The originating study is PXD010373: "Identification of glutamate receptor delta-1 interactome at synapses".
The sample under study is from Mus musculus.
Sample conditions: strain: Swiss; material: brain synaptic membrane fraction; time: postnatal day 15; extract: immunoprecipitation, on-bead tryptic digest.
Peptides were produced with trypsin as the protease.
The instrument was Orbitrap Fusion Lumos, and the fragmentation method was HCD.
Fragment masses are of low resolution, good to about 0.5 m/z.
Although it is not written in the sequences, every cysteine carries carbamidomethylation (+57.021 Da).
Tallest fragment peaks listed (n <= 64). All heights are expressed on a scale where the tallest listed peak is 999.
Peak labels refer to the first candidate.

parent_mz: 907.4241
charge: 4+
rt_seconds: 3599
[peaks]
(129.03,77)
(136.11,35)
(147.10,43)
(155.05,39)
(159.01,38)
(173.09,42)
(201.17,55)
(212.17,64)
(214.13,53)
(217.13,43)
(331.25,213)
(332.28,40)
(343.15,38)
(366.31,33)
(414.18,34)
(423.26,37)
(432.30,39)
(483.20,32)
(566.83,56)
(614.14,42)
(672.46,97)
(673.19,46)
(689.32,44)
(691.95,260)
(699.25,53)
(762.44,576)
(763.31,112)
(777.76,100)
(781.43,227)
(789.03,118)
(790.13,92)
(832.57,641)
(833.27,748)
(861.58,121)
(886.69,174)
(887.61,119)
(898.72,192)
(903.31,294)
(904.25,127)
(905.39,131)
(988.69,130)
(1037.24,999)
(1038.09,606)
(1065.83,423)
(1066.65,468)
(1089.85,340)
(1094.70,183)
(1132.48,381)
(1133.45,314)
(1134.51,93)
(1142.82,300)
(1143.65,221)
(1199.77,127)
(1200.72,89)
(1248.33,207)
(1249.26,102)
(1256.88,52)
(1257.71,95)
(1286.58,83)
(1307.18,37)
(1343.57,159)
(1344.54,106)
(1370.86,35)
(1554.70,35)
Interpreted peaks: 129.03 y1-H2O; 136.11 Y immonium; 147.10 y1; 214.13 b3-H2O; 217.13 y2-NH3; 331.25 y3; 343.15 b4-H2O; 414.18 b5-H2O; 432.30 b5; 566.83 b12++; 672.46 b15++ or y6-NH3; 689.32 y6; 691.95 y19+++; 699.25 y12++; 762.44 y22+++; 777.76 b18++; 781.43 y23+++; 832.57 y25+++; 861.58 y26+++; 886.69 y16++; 988.69 y18++; 1037.24 y19++; 1065.83 y20++; 1066.65 y9; 1089.85 y33+++; 1132.48 b12; 1133.45 b12 iso1; 1142.82 y22++; 1199.77 y24++; 1248.33 y25++; 1286.58 b14; 1343.57 b15; 1344.54 b15 iso1
Plausible peptides:
1. GSSEASPSRDASPGGPGGPGFASTDISMYTLSRDPSK	99%
Monoisotopic mass: 3625.6591 Da
Precursor mass error: +2.3 ppm
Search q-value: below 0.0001
Neutral mass: 3625.667 Da